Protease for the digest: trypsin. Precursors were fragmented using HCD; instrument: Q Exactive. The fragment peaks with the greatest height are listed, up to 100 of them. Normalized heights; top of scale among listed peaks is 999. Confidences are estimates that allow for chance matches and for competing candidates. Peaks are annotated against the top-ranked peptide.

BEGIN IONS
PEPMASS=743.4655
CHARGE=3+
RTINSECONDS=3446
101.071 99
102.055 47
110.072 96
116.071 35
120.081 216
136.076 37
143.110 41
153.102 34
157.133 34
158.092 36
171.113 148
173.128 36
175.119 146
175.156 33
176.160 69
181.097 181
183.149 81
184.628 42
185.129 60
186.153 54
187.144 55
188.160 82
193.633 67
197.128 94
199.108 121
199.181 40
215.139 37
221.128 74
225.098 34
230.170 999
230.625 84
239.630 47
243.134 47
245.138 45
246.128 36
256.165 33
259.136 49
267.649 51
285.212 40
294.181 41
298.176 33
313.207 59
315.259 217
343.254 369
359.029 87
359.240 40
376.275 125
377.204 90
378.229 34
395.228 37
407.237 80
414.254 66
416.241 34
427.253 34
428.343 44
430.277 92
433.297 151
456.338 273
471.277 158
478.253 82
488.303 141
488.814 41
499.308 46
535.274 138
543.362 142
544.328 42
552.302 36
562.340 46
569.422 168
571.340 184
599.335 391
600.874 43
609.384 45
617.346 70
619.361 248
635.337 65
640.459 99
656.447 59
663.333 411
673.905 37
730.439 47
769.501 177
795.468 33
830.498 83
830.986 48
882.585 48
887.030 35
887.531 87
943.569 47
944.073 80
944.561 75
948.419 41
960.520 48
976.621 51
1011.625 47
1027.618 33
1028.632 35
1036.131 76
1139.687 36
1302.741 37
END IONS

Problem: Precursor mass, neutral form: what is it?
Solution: That works out to 2227.375 Da: (m/z − 1.00728) × 3.

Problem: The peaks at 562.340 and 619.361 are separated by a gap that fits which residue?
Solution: The step is 57.021; glycine (G) has residue mass 57.021 and matches it.

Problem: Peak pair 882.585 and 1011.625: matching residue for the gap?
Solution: The match is glutamate (E): gap 129.040, residue mass 129.043.

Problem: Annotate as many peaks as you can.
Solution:
376.28	y1 +K(tmt)
433.30	y2 +G
562.34	y3 +Q(deam)
619.36	y4 +G
976.62	y5 +K(tmt)
488.81	y5²⁺
609.38	y7²⁺ +QL
673.91	y8²⁺ +E
887.03	y12²⁺
943.57	y13²⁺ +L
343.25	b1 +(tmt)-I
456.34	b2 +L
569.42	b3 +L
640.46	b4 +A
769.50	b5 +E
882.59	b6 +L
1011.63	b7 +E
1139.69	b8 +Q
544.33	y3-H2O
600.87	y7-NH3²⁺
315.26	a1
428.34	a2
427.25	internal LLAE
101.07	immonium Q
102.06	immonium E
230.17	whole tag
944.07	y13²⁺+i

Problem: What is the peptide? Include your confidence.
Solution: (tmt)-ILLAELEQLK(tmt)GQ(deam)GK(tmt) 0.99

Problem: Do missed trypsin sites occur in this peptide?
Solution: 1 skipped, after K10.

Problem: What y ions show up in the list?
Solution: y1, y2, y3, y4, y5, y7, y8, y12 and y13.

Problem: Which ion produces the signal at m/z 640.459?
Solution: Peak at m/z 640.459, assigned b4: the first 4 residues (ILLA), charge 1+.